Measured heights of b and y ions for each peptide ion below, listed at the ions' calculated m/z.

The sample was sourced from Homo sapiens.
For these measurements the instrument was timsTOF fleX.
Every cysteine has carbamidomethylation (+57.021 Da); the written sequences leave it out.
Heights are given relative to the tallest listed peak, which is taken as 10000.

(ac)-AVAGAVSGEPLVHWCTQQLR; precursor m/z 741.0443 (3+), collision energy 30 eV
<peaks>
284.160; 5581 [b3]
341.182; 7363 [b4]
412.219; 3877 [b5]
511.287; 10000 [b6]
598.320; 9766 [b7]
719.375; 6045 [y11(2+)]
783.896; 5815 [y12(2+)]
805.398; 1550 [y6]
812.407; 9922 [y13(2+)]
855.923; 6743 [y14(2+)]
905.457; 7905 [y15(2+)]
940.975; 7207 [y16(2+)]
969.486; 6665 [y17(2+)]
991.478; 3877 [y7]
1005.005; 3257 [y18(2+)]
1128.537; 3179 [y8]
</peaks>

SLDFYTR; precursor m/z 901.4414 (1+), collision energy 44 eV
<peaks>
316.150; 4888 [b3]
439.230; 4963 [y3]
586.298; 10000 [y4]
626.282; 2000 [b5]
814.409; 4148 [y6]
</peaks>

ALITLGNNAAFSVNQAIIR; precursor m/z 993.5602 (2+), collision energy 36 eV
<peaks>
512.344; 10000 [b5]
714.426; 9473 [y6]
868.489; 5659 [b9]
900.526; 8687 [y8]
939.526; 7236 [b10]
1047.595; 6187 [y9]
1118.632; 2896 [y10]
1474.776; 5923 [y14]
1688.908; 7236 [y16]
</peaks>

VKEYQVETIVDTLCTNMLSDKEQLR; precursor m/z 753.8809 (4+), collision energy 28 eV
<peaks>
438.727; 5498 [b7(2+)]
489.251; 7021 [b8(2+)]
494.775; 3840 [y8(2+)]
545.793; 3577 [b9(2+)]
595.327; 4504 [b10(2+)]
648.335; 5693 [b5]
652.840; 4570 [b11(2+)]
667.840; 6157 [y11(2+)]
703.364; 6753 [b12(2+)]
747.856; 6357 [y12(2+)]
759.906; 1722 [b13(2+)]
804.398; 5830 [y13(2+)]
839.921; 7285 [b14(2+)]
854.921; 10000 [y14(2+)]
875.458; 1390 [y7]
876.446; 5693 [b7]
912.435; 6226 [y15(2+)]
961.969; 6157 [y16(2+)]
977.494; 795 [b8]
1069.035; 4106 [y18(2+)]
1090.578; 3245 [b9]
</peaks>